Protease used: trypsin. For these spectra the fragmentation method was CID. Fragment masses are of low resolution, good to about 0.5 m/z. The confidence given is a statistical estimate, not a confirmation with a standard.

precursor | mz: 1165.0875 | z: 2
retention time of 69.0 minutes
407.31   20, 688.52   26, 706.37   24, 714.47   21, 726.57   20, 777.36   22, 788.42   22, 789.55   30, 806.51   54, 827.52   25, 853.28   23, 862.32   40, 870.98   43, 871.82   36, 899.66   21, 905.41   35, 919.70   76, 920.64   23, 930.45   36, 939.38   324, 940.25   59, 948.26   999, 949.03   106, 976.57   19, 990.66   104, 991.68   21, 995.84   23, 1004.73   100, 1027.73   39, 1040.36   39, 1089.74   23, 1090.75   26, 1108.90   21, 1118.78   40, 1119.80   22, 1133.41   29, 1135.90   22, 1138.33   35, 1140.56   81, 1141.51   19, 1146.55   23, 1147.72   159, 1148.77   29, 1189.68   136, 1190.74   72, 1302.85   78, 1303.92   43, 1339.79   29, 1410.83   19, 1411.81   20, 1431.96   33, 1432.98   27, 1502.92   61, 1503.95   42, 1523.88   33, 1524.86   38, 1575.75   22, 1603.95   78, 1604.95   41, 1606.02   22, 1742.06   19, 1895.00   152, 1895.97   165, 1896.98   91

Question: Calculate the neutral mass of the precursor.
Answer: By the relation M = (m/z − 1.00728) × 2, M is 2328.160 Da.

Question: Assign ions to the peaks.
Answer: 806.51 [y7]; 919.70 [y8]; 990.66 [y9]; 1118.78 [y10]; 1189.68 [y11]; 1302.85 [y12]; 1431.96 [y13]; 1502.92 [y14]; 1603.95 [y15]; 870.98 [y16++]; 899.66 [y17++]; 1895.00 [y18]; 948.26 [y18++]; 1004.73 [y19++]; 726.57 [b7]; 827.52 [b8]; 1027.73 [b10]; 1140.56 [b11]; 1339.79 [b13]; 1410.83 [b14]; 1523.88 [b15]; 788.42 [y7-H2O]; 789.55 [y7-NH3]; 939.38 [y18-H2O++]; 407.31 [a4]; 920.64 [y8 13C]; 991.68 [y9 13C]; 1119.80 [y10 13C]; 1141.51 [b11 13C]; 1190.74 [y11 13C]; 1303.92 [y12 13C]; 1411.81 [b14 13C]; 1432.98 [y13 13C]; 1503.95 [y14 13C]; 1524.86 [b15 13C]; 1604.95 [y15 13C]

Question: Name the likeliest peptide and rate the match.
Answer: YSAIPGHTAEIAQALNEELSSK 0.99

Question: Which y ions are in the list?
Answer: y7, y8, y9, y10, y11, y12, y13, y14, y15, y16, y17, y18 and y19.